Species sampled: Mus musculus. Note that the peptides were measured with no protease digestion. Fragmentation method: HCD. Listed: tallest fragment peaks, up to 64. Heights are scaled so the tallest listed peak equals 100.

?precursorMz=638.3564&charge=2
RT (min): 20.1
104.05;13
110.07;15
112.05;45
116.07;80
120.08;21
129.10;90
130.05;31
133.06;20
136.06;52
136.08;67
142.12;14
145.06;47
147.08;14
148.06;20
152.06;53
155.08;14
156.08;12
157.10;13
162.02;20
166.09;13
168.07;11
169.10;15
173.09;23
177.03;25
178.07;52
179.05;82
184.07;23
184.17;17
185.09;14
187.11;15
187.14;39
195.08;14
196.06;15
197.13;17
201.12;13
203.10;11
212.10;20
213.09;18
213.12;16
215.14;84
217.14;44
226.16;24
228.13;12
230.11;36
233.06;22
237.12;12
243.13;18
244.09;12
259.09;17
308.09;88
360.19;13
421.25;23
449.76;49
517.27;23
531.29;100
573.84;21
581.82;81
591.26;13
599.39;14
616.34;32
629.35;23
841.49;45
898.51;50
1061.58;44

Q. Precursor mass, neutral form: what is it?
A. The expression (m/z − 1.00728) × 2 evaluates to 1274.698 Da.

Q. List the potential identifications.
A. ITYGPKVVRNE
Probability correct: 0.99

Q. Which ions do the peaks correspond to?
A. 148.06 y1, 517.27 y4, 616.34 y5, 841.49 y7, 421.25 y7++, 898.51 y8, 449.76 y8++, 1061.58 y9, 531.29 y9++, 581.82 y10++, 215.14 b2, 130.05 y1-H2O, 244.09 y2-H2O, 197.13 b2-H2O, 360.19 b3-H2O, 187.14 a2, 629.35 prec-H2O++, 136.08 Imm-Y

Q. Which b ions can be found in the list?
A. b2.

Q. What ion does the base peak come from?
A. You are looking at y9++ at m/z 531.29, which corresponds to the last 9 residues (YGPKVVRNE), charge 2+.